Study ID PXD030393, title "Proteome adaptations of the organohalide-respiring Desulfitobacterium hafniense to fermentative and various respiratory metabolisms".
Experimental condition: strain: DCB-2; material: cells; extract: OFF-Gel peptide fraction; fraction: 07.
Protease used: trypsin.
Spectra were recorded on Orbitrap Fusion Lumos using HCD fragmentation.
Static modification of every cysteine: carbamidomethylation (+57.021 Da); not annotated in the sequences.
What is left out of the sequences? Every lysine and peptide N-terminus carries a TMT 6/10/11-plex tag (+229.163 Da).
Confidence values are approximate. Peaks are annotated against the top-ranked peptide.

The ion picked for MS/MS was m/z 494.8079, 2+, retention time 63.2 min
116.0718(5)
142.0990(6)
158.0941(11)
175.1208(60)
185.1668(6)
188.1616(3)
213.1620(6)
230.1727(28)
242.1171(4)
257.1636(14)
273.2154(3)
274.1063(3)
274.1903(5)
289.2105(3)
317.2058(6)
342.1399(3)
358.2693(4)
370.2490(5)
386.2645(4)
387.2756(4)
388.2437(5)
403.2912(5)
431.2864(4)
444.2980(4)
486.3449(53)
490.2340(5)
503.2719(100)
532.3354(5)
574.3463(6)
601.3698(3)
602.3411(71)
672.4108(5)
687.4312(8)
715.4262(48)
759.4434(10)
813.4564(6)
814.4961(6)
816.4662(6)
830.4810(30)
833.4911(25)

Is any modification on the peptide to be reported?
No reportable modification.

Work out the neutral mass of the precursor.
Multiplying (m/z − 1.00728) by 2 gives a neutral mass of 987.601 Da.

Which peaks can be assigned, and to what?
y1 +R 175.1208
y2 +V 274.1903
y3 +L 387.2756
y4 +V 486.3449
y5 +D 601.3698
y6 +A 672.4108
b1 +S 317.2058
b2 +A 388.2437
b3 +D 503.2719
b4 +V 602.3411
b5 +L 715.4262
b6 +V 814.4961
y1-NH3 158.0941
y2-NH3 257.1636
y3-NH3 370.2490
a1 289.2105
a4 574.3463
a5 687.4312
int. VL-CO 185.1668
int. VL 213.1620
tag ion 230.1727

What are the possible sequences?
* SADVLVR	99%

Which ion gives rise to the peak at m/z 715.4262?
The identity of the m/z 715.4262 peak is b5: the first 5 residues (SADVL), charge 1+.

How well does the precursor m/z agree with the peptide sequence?
Compared with the calculated m/z (494.8031), the error amounts to +9.8 ppm.

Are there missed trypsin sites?
No missed cleavages.

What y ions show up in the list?
y1, y2, y3, y4, y5 and y6.